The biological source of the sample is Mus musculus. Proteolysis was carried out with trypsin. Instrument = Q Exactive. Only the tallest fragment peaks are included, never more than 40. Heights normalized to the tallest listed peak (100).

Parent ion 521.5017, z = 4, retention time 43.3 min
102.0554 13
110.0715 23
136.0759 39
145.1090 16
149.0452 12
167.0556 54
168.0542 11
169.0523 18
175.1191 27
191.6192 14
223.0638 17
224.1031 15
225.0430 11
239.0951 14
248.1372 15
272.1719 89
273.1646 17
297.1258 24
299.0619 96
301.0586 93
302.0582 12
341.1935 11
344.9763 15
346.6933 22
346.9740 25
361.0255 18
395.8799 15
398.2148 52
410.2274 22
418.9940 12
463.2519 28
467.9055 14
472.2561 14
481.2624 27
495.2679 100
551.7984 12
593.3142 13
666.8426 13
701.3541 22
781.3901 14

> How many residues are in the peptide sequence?
15 amino acid residues.

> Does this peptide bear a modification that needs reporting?
Yes, the peptide is modified: an iTRAQ 4-plex tag on the N-terminus, an iTRAQ 4-plex tag on K5 and phosphorylation on S13.

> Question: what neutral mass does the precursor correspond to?
The calculation (m/z − 1.00728) × 4 returns 2081.978 Da.

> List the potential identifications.
  [+144.1021]-QHYQK[+144.1021]ETESAPGS[+79.9663]PR	99%

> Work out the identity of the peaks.
imm(E) at 102.0554 | imm(H) at 110.0715 | imm(Y) at 136.0759 | tag ion at 145.1090 | y1 at 175.1191 | y5-H3PO4++ at 248.1372 | y2 at 272.1719 | b1 at 273.1646 | y5++ at 297.1258 | y3-H3PO4 at 341.1935 | y4-H3PO4 at 398.2148 | b2 at 410.2274 | y5-H3PO4 at 495.2679 | b6++ at 551.7984 | b7-H2O++ at 593.3142 | b8++ at 666.8426 | b4 at 701.3541